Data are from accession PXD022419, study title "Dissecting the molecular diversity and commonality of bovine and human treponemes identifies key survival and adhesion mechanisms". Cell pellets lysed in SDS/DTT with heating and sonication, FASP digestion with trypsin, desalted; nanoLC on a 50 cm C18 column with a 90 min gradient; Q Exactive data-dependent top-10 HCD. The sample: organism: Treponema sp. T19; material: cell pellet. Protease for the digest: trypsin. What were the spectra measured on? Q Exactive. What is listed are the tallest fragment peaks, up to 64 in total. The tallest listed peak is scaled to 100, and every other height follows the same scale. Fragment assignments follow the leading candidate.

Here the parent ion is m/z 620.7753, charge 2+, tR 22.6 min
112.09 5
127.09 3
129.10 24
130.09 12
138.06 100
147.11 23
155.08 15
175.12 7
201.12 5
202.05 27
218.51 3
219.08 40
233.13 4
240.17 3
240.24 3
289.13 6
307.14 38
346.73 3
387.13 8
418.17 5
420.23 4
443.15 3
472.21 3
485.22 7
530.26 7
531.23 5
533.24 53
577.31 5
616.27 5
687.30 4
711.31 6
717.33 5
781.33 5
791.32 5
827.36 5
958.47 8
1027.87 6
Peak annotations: y4 533.24 | b2 219.08 | y2 307.14 | y1-H2O 129.10 | y1 147.11 | b2-CH4SO 155.08 | y1-NH3 130.09 | y8-CH4SO 958.47 | internal PEC(cam) 387.13 | y2-H2O 289.13 | y6 781.33 | y6-CH4SO 717.33 | y3-H2O 418.17
Potential peptides:
1. AM(ox)LQTM(ox)PEC(cam)K, 0.99
Modifications: oxidation on M2, oxidation on M6 and carbamidomethylation on C9 | Calculated mass: 1239.5298 Da | Precursor error: +5.1 ppm | Backbone bonds with an ion: 5 of 9 | Protein match: Small ribosomal subunit protein uS3 (rpsC, A0AA87NNQ9) | Order not fixed by the main ion series: A1-M2, L3-Q4, T5-M6, P7-E8